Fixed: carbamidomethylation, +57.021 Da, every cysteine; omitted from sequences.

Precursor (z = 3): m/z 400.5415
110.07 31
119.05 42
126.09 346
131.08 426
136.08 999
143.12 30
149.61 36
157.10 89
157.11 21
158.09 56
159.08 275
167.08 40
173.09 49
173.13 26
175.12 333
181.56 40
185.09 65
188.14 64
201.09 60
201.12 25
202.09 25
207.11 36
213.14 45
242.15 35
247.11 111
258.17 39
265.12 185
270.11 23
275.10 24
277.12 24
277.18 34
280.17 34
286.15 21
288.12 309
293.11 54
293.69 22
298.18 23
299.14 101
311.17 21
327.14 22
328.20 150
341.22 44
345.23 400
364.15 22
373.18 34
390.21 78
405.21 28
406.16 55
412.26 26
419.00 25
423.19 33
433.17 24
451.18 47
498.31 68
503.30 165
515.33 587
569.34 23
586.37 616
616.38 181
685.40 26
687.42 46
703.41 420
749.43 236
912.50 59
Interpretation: SAEYYAK(ac)K(ac)R - strong, 90%
Mods: acetylation on K7 and acetylation on K8 | Chemical formula: C54H82N14O17 | Share of listed intensity explained: 76% | Bonds covered: 7 of 8 | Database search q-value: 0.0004 | Residues whose order the peaks leave open: S1-A2
Peak annotations: 175.12: y1+ +R, 345.23: y2+ +K(ac), 515.33: y3+ +K(ac), 258.17: y3++, 586.37: y4+ +A, 293.69: y4++, 749.43: y5+ +Y, 912.50: y6+ +Y, 159.08: b2+ +SA, 288.12: b3+ +E, 451.18: b4+ +Y, 157.11: y1-H2O+, 158.09: y1-NH3+, 328.20: y2-NH3+, 498.31: y3-NH3+, 569.34: y4-NH3+, 270.11: b3-H2O+, 433.17: b4-H2O+, 131.08: a2+, 423.19: a4+, 173.09: AE-CO internal, 201.09: AE internal, 242.15: AK(ac) internal, 265.12: EY-CO internal, 275.10: EY-H2O internal, 293.11: EY internal, 299.14: YY-CO internal, 327.14: YY internal, 341.22: K(ac)K(ac) internal, 364.15: AEY internal, 405.21: YAK(ac) internal, 412.26: AK(ac)K(ac) internal, 126.09: Imm-K(ac)-NH3, 136.08: Imm-Y, 143.12: Imm-K(ac)

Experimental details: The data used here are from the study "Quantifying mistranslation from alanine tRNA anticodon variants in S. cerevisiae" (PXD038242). The sample was sourced from Saccharomyces cerevisiae. The protease used was trypsin. Recorded with HCD fragmentation (instrument: Orbitrap Eclipse).